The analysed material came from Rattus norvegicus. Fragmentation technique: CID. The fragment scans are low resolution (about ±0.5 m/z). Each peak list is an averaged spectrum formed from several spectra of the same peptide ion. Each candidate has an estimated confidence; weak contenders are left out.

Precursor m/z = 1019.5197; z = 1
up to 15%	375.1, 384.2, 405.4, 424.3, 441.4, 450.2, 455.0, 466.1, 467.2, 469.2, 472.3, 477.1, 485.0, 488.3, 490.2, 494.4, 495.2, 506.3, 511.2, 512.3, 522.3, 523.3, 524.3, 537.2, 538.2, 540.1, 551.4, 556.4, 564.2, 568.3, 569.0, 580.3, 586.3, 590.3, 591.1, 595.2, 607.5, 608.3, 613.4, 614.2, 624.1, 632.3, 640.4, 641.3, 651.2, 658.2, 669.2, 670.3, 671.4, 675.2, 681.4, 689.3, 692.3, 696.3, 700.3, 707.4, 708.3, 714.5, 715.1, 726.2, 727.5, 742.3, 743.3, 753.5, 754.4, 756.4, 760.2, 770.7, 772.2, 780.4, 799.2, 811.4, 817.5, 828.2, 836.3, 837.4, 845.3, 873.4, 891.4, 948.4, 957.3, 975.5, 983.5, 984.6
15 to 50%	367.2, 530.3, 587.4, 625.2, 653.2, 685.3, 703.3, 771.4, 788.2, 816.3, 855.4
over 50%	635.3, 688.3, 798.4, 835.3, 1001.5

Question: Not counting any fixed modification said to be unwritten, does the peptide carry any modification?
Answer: No modification to report.

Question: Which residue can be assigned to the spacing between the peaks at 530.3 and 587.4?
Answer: With a residue mass of 57.0, glycine (G) matches the gap of 57.1.

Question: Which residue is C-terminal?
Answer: Lysine [K].

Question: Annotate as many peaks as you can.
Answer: 367.2 = y3+ +YGK, 530.3 = y4+ +Y, 587.4 = y5+ +G, 688.3 = y6+ +T, 835.3 = y7+ +F, 653.2 = b6+, 816.3 = b7+ +Y, 873.4 = b8+ +G, 635.3 = b6-H2O+, 798.4 = b7-H2O+, 855.4 = b8-H2O+, 625.2 = a6+, 1001.5 = precursor-H2O+, 689.3 = y6+ iso1, 836.3 = y7+ iso1

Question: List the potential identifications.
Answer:
1) AIFTGYYGK (prob. 0.99)

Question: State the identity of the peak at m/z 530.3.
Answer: That peak, m/z 530.3, is y4+: the last 4 residues (YYGK), charge 1+.

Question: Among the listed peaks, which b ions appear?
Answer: b6, b7 and b8.

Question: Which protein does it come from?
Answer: 2',3'-cyclic-nucleotide 3'-phosphodiesterase (Cnp, P13233), residues 391 to 399.